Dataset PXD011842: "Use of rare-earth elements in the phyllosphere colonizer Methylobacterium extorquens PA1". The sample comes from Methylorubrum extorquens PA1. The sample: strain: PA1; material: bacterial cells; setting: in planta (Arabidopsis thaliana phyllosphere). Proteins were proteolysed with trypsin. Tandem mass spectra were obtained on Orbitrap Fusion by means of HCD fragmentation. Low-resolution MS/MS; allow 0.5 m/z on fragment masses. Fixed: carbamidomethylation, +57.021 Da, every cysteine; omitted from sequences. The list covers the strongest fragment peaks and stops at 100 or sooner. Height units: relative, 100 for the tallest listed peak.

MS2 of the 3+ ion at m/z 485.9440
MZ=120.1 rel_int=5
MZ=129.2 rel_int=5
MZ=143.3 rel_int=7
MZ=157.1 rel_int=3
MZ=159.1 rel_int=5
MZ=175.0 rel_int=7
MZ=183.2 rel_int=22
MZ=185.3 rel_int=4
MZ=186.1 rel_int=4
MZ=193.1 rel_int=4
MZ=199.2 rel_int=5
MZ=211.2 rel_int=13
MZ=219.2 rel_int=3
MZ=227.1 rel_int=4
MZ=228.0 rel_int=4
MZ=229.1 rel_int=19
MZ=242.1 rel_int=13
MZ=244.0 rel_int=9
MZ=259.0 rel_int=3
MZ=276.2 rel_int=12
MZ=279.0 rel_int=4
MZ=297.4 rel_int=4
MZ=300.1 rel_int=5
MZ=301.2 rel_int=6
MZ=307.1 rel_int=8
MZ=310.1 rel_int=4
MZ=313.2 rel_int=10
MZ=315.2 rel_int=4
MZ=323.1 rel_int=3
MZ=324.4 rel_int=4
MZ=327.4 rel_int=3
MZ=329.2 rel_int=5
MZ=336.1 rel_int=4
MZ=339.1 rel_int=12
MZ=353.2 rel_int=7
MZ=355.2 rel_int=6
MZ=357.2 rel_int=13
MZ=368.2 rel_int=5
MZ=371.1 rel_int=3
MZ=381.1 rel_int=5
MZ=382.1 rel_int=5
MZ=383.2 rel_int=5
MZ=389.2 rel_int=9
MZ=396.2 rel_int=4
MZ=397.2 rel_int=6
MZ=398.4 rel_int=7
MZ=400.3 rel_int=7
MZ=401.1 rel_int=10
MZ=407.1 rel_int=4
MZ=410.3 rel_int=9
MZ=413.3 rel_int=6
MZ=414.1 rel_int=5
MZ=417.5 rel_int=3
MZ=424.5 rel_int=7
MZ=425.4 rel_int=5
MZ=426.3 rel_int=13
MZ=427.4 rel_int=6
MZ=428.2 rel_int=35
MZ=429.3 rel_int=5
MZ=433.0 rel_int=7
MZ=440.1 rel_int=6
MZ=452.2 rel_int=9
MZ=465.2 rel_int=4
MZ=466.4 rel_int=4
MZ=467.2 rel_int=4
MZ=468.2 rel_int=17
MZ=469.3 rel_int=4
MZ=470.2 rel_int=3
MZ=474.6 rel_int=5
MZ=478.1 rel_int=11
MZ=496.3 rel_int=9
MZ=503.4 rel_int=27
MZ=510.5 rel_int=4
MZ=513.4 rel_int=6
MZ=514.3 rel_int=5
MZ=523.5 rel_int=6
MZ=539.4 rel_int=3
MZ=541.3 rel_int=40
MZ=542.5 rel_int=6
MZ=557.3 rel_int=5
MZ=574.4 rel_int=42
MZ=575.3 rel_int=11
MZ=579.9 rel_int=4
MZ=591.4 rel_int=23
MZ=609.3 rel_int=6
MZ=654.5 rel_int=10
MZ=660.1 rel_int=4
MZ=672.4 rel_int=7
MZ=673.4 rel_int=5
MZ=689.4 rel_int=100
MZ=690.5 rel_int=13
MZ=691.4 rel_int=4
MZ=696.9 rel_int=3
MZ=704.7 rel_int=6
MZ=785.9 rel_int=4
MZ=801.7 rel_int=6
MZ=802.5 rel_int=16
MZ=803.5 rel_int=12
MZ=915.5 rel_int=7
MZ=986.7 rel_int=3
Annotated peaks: b2-H2O+ (211.2); b2+ (229.1); y2+ (276.2); b3+ (300.1); b4+ (357.2); y3+ (389.2); b5-H2O+ (452.2); b10-H2O++ (468.2); y4+ (503.4); b6+ (541.3); b6+ 13C (542.5); y5+ (574.4); y5+ 13C (575.3); b7+ (654.5); y6+ (689.4); y6+ 13C (690.5); y7+ (802.5); y8+ (915.5); y9+ (986.7)
Peptide: IDAGLALIDANLTR [99%]
Modifications: none
Chemical formula: C63H110N18O21
Theoretical neutral mass: 1454.8093 Da
Explained intensity: 42%
Backbone bonds with an ion: 11 of 13
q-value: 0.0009
Precursor neutral mass: 1454.810 Da
Order not fixed by the main ion series: I1-D2, T13-R14